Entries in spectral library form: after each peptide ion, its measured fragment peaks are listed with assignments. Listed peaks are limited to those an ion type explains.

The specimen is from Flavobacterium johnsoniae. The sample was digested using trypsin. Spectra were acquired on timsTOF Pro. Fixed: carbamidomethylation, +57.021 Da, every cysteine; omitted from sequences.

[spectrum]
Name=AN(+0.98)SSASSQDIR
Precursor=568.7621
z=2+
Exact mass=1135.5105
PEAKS
256.094 = 0.04 <b3-H2O>, 274.102 = 0.07 <b3>,
288.201 = 0.12 <y2>, 343.126 = 0.09 <b4-H2O>,
353.173 = 0.05 <y6^2+>, 501.193 = 0.12 <b6-H2O>,
519.208 = 0.06 <b6>, 531.292 = 0.06 <y4>,
533.249 = 0.07 <y10^2+>, 618.326 = 0.17 <y5>,
687.341 = 0.04 <y6-H2O>, 705.354 = 1.00 <y6>,
776.392 = 0.55 <y7>, 845.407 = 0.06 <y8-H2O>,
849.328 = 0.31 <b9>, 863.426 = 0.99 <y8>,
950.452 = 0.24 <y9>, 1136.523 = 0.80 <parent>
Estimated confidence: very strong